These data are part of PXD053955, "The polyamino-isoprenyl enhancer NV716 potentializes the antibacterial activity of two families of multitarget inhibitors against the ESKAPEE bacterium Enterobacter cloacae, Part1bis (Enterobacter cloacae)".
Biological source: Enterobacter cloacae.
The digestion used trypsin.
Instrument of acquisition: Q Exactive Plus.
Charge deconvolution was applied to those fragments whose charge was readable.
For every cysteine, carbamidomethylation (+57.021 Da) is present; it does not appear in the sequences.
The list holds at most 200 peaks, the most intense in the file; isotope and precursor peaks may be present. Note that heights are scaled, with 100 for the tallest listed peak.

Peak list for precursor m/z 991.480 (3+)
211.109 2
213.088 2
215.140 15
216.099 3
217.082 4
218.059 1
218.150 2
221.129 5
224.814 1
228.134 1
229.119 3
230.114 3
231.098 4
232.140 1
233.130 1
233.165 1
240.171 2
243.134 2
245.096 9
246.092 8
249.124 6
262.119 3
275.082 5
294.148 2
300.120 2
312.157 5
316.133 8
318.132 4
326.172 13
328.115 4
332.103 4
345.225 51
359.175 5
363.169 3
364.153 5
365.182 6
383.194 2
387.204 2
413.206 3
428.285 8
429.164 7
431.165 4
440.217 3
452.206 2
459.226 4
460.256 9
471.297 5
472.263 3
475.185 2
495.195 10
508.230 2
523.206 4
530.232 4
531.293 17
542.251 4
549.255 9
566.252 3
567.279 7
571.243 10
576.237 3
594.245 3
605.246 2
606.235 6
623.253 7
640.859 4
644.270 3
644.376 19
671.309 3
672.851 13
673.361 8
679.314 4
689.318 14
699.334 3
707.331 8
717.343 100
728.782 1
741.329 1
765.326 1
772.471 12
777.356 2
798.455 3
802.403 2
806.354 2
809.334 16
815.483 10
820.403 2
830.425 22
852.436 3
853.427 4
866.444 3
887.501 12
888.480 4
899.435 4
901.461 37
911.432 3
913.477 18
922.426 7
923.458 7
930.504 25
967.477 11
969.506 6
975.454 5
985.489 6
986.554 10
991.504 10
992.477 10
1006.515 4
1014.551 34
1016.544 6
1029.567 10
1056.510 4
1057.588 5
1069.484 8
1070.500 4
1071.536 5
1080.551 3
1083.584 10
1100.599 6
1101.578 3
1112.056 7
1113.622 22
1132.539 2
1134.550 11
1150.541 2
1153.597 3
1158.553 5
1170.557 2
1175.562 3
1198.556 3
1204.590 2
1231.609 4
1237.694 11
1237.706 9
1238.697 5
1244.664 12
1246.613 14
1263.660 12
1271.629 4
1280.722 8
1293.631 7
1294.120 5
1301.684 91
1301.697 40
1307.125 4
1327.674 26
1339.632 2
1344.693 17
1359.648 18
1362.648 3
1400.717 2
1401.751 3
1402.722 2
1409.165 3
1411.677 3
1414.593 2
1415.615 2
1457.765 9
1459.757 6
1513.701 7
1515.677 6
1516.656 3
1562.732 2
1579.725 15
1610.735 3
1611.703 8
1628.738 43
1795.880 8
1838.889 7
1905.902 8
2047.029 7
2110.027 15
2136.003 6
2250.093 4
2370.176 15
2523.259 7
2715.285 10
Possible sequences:
#1 ITESEFLWQHNQDPM(+15.99)AVDK(+43.01)LADGIR, good, 85%
Formula: C129H198N36O43S
Explained intensity: 31%
Observed mass: 2971.418 Da
Identified fragments: 345.225 y3; 460.256 y4; 531.293 y5; 644.376 y6; 815.483 y7; 930.504 y8; 1029.567 y9; 1100.599 y10; 1344.693 y12; 672.851 y12 2+; 1838.889 y16; 215.140 b2; 707.331 b6; 820.403 b7; 1134.550 b9; 1271.629 b10; 1513.701 b12; 1628.738 b13; 798.455 y7-NH3; 913.477 y8-NH3; 1083.584 y10-NH3; 1327.674 y12-NH3; 911.432 y16-NH3 2+; 975.454 y17-NH3 2+; 2136.003 y18-NH3; 1198.556 y20-NH3 2+; 326.172 b3-H2O; 413.206 b4-H2O; 542.251 b5-H2O; 689.318 b6-H2O; 802.403 b7-H2O; 1610.735 b13-H2O; 1611.703 b13-NH3; 806.354 b13-NH3 2+; 985.489 p-H2O 3+; 300.120 internal TES-H2O; 316.133 internal PM(+15.99)A; 318.132 internal TES; 364.153 internal SEF; 452.206 internal WQH; 495.195 internal HNQD; 508.230 internal QHNQ; 530.232 internal PM(+15.99)AVD; 566.252 internal WQHN